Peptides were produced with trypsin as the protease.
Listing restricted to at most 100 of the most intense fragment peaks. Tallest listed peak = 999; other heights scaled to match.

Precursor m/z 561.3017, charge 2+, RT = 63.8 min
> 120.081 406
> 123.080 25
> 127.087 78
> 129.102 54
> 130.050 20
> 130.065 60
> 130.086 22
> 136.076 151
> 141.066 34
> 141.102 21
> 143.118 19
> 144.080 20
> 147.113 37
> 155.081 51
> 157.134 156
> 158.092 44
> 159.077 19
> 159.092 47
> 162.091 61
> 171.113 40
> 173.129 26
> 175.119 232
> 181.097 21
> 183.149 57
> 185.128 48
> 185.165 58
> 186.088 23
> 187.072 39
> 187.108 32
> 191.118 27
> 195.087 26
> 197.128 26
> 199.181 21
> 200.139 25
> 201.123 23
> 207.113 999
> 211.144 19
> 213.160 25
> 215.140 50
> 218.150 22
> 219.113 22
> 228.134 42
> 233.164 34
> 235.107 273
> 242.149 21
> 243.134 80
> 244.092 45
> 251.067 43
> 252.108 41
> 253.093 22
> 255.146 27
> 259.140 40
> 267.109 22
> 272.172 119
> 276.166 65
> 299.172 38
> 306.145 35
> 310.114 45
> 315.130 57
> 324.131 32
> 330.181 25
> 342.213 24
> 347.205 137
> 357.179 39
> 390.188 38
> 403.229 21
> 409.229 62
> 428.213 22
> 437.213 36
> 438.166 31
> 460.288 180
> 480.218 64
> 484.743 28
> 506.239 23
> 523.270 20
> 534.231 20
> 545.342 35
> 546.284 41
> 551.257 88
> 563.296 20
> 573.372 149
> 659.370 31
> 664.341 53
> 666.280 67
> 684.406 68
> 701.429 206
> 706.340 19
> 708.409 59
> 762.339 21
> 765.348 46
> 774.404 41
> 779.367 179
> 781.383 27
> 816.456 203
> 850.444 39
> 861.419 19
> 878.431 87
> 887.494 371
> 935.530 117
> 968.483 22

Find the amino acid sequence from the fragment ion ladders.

Neutral precursor mass: 1120.589 Da, from m/z 561.3017 at charge 2+.

Reading from the C-terminal end, the y series starts at water plus a proton (19.018):
y1 175.119: +156.101 = R
y2 276.166: +101.047 = T
y3 347.205: +71.039 = A
y4 460.288: +113.083 = L/I
y5 573.372: +113.084 = L/I
y6 701.429: +128.057 = Q
y7 816.456: +115.027 = D
y8 887.494: +71.038 = A
How far from the last y ion to MH+? 234.10 = a gap consistent with A + Y, or F + S, or H + P

b ions read from the N-terminal end; the starting point is a proton (1.007):
b2 235.107: +234.100 = a gap consistent with A + Y, or F + S, or H + P
b3 306.145: +71.038 = A

Sequence with mass gaps: [gap 234.100]ADQLLATR. L stands for leucine or isoleucine, which have the same mass.

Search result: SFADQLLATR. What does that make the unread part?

234.100 = SF (calculated 234.100)
Whole peptide: calculated 1120.588 Da, measured 1120.589.

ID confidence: 99%
Interpreted peaks:
175.119: y1
276.166: y2
347.205: y3
460.288: y4
573.372: y5
701.429: y6
816.456: y7
887.494: y8
235.107: b2
306.145: b3
158.092: y1-NH3
259.140: y2-NH3
330.181: y3-NH3
684.406: y6-NH3
342.213: y6-H2O(2+)
207.113: a2
157.134: internal LA-CO
159.077: internal AD-CO
185.128: internal LA
187.072: internal AD
191.118: internal FA-CO
219.113: internal FA
242.149: internal QL
244.092: internal DQ
315.130: internal ADQ
357.179: internal DQL
428.213: internal ADQL
120.081: imm(F)